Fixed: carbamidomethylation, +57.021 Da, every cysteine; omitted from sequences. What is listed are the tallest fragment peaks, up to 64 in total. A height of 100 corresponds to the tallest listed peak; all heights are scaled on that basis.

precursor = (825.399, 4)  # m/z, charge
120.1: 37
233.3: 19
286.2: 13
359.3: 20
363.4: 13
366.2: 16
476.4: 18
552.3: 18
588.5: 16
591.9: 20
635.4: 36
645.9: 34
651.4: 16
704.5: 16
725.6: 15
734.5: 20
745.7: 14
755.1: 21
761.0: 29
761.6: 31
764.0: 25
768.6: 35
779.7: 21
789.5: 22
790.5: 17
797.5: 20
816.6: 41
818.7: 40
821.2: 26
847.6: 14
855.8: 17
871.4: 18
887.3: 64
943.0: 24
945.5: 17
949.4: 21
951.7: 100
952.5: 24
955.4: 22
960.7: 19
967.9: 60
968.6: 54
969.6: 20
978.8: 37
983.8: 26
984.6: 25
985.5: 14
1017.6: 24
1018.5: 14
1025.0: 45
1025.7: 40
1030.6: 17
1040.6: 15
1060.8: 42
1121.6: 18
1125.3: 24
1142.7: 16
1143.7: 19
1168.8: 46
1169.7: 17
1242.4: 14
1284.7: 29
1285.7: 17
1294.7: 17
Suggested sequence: LDHSTDFFSEAFEHN(deam)GRPYSLLVYIPSR 0.90
PTMs: deamidation on N15; Elemental formula: C151H216N38O46; Theoretical neutral mass: 3297.5731 Da; Matched intensity: 45%; Bond coverage: 15 of 27; Taxon: Homo sapiens; Measured neutral mass: 3297.567 Da; Residues whose order the peaks leave open: L1-H3, S4-F7, G16-S20, Y24-I25, P26-R28
Annotated peaks:
* 951.7 = y16^2
* 887.3 = y15^2
* 1168.8 = y20^2
* 1025.0 = y17^2
* 1060.8 = y18^2
* 816.6 = b7
* 818.7 = y14^2
* 120.1 = immonium F
* 978.8 = y25^3
* 635.4 = y5
* 761.0 = y13^2
* 821.2 = precursor-18^4
* 764.0 = b13^2
* 1125.3 = y19^2
* 779.7 = y20^3
* 734.5 = y6
* 359.3 = y3
* 591.9 = y15^3
* 960.7 = y8
* 1030.6 = y9-17
* 366.2 = b3
* 1242.4 = y21^2
* 847.6 = y7

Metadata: The sample was taken from Homo sapiens. Cleavage enzyme: trypsin. MS2 spectra: HCD, acquired on Orbitrap Fusion. Fragment m/z values are accurate only to about 0.5.